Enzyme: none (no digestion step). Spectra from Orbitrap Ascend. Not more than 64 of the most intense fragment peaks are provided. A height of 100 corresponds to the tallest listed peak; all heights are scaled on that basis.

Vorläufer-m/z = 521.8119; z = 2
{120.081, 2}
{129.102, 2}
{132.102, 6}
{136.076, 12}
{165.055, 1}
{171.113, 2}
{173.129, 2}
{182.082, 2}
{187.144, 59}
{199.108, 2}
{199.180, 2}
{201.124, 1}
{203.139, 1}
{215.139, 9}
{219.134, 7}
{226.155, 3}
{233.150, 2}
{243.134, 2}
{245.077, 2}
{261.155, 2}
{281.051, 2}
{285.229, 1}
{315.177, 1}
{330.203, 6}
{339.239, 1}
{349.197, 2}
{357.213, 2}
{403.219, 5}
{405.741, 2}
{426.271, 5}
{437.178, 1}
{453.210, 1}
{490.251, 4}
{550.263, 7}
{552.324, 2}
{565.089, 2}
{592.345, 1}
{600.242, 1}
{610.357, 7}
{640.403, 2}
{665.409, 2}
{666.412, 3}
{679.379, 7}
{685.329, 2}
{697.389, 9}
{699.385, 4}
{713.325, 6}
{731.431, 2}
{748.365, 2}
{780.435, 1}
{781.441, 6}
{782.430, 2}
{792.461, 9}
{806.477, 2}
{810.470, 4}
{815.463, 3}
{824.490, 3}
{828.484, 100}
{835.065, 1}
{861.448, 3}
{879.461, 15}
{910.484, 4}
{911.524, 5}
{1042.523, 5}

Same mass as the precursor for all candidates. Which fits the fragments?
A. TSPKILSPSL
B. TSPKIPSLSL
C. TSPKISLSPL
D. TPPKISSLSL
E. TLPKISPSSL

E

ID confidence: 99%
Peak labels: 132.102 is y(1) | 187.144 is a(2) | 201.124 is y(2)-H2O | 215.139 is b(2) | 219.134 is y(2) | 226.155 is internal PK | 339.239 is internal LPK | 357.213 is y(7)-H2O++ | 403.219 is y(4) | 405.741 is y(8)-H2O++ | 426.271 is internal PKIS | 490.251 is y(5) | 610.357 is internal PKISPS | 640.403 is b(6) | 731.431 is y(7) | 806.477 is b(8)-H2O | 810.470 is y(8)-H2O | 824.490 is b(8) | 828.484 is y(8) | 911.524 is b(9)
Likely interfering peptide: YPDSHLPTL, 2+, precursor 521.76. Ions: 233.150 is y(2) | 330.203 is y(3) | 600.242 is b(5) | 713.325 is b(6) | 879.461 is y(8)